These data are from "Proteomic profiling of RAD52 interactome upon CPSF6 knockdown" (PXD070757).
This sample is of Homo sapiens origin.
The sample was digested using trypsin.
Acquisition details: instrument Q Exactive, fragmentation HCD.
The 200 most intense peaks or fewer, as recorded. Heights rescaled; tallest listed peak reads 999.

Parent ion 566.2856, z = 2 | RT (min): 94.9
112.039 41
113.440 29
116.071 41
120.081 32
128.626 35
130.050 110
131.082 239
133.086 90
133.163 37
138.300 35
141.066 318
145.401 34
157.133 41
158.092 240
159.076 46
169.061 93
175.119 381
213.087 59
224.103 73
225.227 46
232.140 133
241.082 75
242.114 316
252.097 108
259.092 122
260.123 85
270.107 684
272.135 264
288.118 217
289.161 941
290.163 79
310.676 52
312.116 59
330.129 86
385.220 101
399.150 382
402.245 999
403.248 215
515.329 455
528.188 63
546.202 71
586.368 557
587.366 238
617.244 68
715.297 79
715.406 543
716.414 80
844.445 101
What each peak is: 130.05 (b1), 158.09 (y1-NH3), 159.08 (a2), 169.06 (b2-H2O), 175.12 (y1), 232.14 (y2), 241.08 (int EE-H2O), 259.09 (int EE), 260.12 (a3), 270.11 (b3-H2O), 272.14 (y3-NH3), 288.12 (b3), 289.16 (y3), 290.16 (y3 isotope), 312.12 (int EEA-H2O), 330.13 (int EEA), 385.22 (y4-NH3), 399.15 (b4-H2O), 402.25 (y4), 403.25 (y4 isotope), 515.33 (y5), 528.19 (b5-H2O), 546.20 (b5), 586.37 (y6), 587.37 (y6 isotope), 617.24 (b6), 715.41 (y7), 716.41 (y7 isotope), 844.45 (y8)
Possible sequences:
* (+42.01)-SGTEEAILGGR - 99%
PTMs: acetylation on the N-terminus; Mass error: -0.1 ppm; Intensity explained: 81%; Bonds covered: 9 of 10; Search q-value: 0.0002; Taxon: Homo sapiens; Measured neutral mass: 1130.557 Da; Order taken from the database: G2-T3